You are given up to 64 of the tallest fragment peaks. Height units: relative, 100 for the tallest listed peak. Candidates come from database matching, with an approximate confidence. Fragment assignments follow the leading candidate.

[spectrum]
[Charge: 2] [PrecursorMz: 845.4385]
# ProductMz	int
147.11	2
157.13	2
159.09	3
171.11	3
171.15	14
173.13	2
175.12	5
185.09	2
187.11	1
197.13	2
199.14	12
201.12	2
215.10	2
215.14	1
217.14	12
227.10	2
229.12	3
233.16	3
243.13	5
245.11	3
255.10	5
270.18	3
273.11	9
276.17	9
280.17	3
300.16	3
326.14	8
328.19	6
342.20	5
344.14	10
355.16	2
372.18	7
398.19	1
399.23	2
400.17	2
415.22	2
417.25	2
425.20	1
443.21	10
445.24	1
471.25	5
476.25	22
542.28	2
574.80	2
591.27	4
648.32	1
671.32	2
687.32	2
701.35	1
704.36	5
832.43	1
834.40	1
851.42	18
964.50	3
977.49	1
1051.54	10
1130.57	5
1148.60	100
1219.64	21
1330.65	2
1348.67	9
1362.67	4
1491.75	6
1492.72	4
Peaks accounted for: 171.15 a2, 173.13 int(SI-CO), 175.12 y1, 185.09 int(PS), 199.14 b2, 201.12 int(SI), 215.14 int(VE(+14.02)-CO), 229.12 int(LD), 243.13 int(VE(+14.02)), 245.11 int(E(+14.02)E-CO), 255.10 int(E(+14.02)E-H2O), 273.11 int(E(+14.02)E), 276.17 y2, 300.16 int(LDA), 326.14 int(E(+14.02)EA-H2O), 342.20 b3, 344.14 int(E(+14.02)EA), 372.18 int(VE(+14.02)E), 443.21 int(VE(+14.02)EA), 471.25 b4, 476.25 y4, 542.28 b5, 574.80 y10 2+, 591.27 y5, 704.36 y6, 834.40 y7-NH3, 851.42 y7, 964.50 y8, 1051.54 y9, 1130.57 y10-H2O, 1148.60 y10, 1219.64 y11, 1330.65 y12-H2O, 1348.67 y12, 1491.75 y13
Call: VVE(+14.02)EAPSIFLDAETR
Assignment confidence: probable, 85%
Could also be: anything else - unlikely, 15%
PTMs: methylation on E3; Calculated mass: 1688.8621 Da; Mass error: +0.2 ppm; Explained intensity: 82%; Cleavages seen: 12 of 14; From protein: Propionyl-CoA carboxylase alpha chain, mitochondrial (PCCA, P05165); Residues: 299-313; Organism: Homo sapiens; Measured neutral mass: 1688.862 Da

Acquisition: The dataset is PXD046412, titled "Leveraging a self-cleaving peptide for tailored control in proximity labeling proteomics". The analysed material came from Homo sapiens. Protease used: trypsin. Recorded on Q Exactive HF. Charge deconvolution was applied to those fragments whose charge was readable.